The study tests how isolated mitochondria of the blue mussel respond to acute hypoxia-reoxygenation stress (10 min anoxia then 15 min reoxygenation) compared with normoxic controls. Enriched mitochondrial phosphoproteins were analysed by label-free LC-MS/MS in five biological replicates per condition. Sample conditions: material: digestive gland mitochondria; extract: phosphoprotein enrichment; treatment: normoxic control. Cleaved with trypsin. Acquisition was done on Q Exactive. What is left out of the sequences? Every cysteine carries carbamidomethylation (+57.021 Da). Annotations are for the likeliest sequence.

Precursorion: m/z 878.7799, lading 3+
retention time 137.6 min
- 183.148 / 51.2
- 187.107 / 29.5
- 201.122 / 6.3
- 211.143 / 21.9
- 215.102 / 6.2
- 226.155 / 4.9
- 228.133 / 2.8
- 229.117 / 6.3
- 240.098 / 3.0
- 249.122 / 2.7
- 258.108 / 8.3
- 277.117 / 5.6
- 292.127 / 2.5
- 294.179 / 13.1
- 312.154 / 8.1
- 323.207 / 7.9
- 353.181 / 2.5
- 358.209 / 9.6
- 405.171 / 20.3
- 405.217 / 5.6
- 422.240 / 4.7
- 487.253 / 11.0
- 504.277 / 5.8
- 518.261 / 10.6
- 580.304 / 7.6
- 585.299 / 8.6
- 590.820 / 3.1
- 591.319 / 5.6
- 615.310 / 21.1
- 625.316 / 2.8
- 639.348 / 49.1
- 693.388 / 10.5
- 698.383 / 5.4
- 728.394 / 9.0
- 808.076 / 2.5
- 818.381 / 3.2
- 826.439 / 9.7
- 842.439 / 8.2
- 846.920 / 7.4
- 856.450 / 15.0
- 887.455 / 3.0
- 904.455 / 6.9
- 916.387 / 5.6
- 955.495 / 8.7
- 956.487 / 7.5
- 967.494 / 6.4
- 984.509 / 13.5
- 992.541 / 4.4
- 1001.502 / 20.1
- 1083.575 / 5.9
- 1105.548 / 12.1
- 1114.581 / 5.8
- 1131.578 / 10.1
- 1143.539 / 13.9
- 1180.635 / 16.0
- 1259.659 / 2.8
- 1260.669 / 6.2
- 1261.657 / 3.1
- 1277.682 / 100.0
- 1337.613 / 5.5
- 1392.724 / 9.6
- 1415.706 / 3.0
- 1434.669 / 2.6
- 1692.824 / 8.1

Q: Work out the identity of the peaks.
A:
1277.682: y(10)
183.148: internal-PI-CO
639.348: y(10)++
187.107: a(2)
211.143: internal-PI
615.310: internal-PIFEQ
1180.635: y(9)
294.179: y(2)
1105.548: y(17)++
487.253: internal-PIFE
518.261: internal-IFEQ
693.388: internal-PPKEQL
826.439: y(6)
1392.724: y(11)
358.209: internal-PIF
728.394: internal-PIFEQI
955.495: y(7)
585.299: y(4)
258.108: internal-EQ
312.154: b(3)
1692.824: y(13)
323.207: internal-PPK
580.304: internal-PPKEQ
846.920: y(13)++
967.494: y(15)++
215.102: b(2)
1260.669: y(10)-NH3
1083.575: y(8)
405.217: y(3)-NH3
277.117: internal-FE
698.383: y(5)
226.155: internal-PK
422.240: y(3)
590.820: y(9)++
240.098: internal-EQ-H2O
228.133: internal-IN
1259.659: y(10)-H2O
249.122: internal-FE-CO
292.127: internal-YQ

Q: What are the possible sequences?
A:
1. DVPIFEQINWDPPKEQLYQFK (0.99)

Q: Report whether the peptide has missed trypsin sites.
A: Cleavage did not occur after K14; the total is 1.

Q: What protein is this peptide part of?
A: 1,4-alpha-glucan branching enzyme (MEDL_23370, A0A8S3RKR2), residues 154 to 174.

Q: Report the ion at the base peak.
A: m/z 1277.682 is identified as y(10), representing the last 10 residues (PPKEQLYQFK), charge 1+.